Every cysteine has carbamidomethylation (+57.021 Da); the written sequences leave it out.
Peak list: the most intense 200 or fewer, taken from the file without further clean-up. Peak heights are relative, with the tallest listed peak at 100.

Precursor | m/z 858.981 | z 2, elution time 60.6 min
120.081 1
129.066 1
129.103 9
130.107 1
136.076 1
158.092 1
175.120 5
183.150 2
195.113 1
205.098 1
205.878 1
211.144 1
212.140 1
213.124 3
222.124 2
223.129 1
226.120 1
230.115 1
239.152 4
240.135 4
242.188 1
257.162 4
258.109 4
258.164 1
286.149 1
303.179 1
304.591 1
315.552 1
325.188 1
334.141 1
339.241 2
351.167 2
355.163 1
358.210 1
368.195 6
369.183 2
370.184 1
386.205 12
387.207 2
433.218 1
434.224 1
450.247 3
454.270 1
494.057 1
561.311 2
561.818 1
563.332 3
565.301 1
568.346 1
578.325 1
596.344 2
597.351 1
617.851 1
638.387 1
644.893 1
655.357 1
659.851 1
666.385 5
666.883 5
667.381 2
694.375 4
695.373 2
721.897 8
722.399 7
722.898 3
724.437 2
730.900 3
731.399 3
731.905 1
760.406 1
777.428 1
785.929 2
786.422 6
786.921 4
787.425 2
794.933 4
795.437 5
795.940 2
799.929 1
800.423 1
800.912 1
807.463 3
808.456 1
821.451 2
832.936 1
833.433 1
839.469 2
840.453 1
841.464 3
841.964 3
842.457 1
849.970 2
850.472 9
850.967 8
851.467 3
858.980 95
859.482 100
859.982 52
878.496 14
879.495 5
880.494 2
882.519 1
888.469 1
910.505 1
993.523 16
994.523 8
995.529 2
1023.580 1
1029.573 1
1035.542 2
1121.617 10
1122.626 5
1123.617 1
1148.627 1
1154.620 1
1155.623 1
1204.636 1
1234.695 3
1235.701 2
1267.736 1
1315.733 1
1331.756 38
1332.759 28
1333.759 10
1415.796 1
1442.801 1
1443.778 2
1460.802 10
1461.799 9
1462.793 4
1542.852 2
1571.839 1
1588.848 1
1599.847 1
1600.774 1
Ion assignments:
175.120,y1
303.179,y2
450.247,y3
563.332,y4
694.375,y5
807.463,y6
878.496,y7
993.523,y8
1121.617,y9
561.311,y9++
1234.695,y10
617.851,y10++
1331.756,y11
666.385,y11++
1460.802,y12
730.900,y12++
1588.848,y13
794.933,y13++
257.162,b2
386.205,b3
596.344,b5
724.437,b6
839.469,b7
910.505,b8
1023.580,b9
1154.620,b10
1542.852,b13
158.092,y1-NH3
286.149,y2-NH3
433.218,y3-NH3
1442.801,y12-H2O
1443.778,y12-NH3
721.897,y12-H2O++
1571.839,y13-NH3
785.929,y13-H2O++
786.422,y13-NH3++
239.152,b2-H2O
240.135,b2-NH3
368.195,b3-H2O
369.183,b3-NH3
821.451,b7-H2O
358.210,a3
568.346,a5
849.970,p-H2O++
850.472,p-NH3++
858.980,p++
183.150,internal PI-CO
211.144,internal PI
230.115,internal QE-CO
242.188,internal IK
258.109,internal QE
339.241,internal PIK
355.163,internal QEP
454.270,internal PIKD
638.387,internal PIKDAL
120.081,Imm-F
258.164,b2 13C
370.184,b3-NH3 13C
387.207,b3 13C
561.818,y9++ 13C
597.351,b5 13C
666.883,y11++ 13C
667.381,y11++ 13C2
695.373,y5 13C
722.399,y12-H2O++ 13C
722.898,y12-H2O++ 13C2
731.399,y12++ 13C
731.905,y12++ 13C2
786.921,y13-NH3++ 13C
787.425,y13-NH3++ 13C2
795.437,y13++ 13C
795.940,y13++ 13C2
850.967,p-NH3++ 13C
851.467,p-NH3++ 13C2
859.482,p++ 13C
859.982,p++ 13C2
879.495,y7 13C
880.494,y7 13C2
994.523,y8 13C
995.529,y8 13C2
1122.626,y9 13C
1155.623,b10 13C
1235.701,y10 13C
1332.759,y11 13C
1333.759,y11 13C2
1461.799,y12 13C
1462.793,y12 13C2
Best match: KQEPIKDALMLFQR
Confidence: 0.99
Could also be: none in contention
Mods: none | Molecular formula: C77H129N21O21S | Calculated monoisotopic mass: 1715.9393 Da | Explained intensity: 91% | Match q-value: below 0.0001 | Observed mass: 1715.947 Da | Order taken from the database: none

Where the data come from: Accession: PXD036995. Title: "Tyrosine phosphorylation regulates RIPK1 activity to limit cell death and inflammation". Organism(s): Homo sapiens. Recorded for this sample: strain: HEK293T; material: cells; genotype: overexpression of Flag-tagged human RIPK1; treatment: anti-Flag pull-down of Flag-RIPK1; extract: anti-Flag immunoprecipitate, in-gel tryptic digest. Proteins were cut into peptides with trypsin. For these measurements the instrument was Orbitrap Fusion and fragmentation was done by HCD.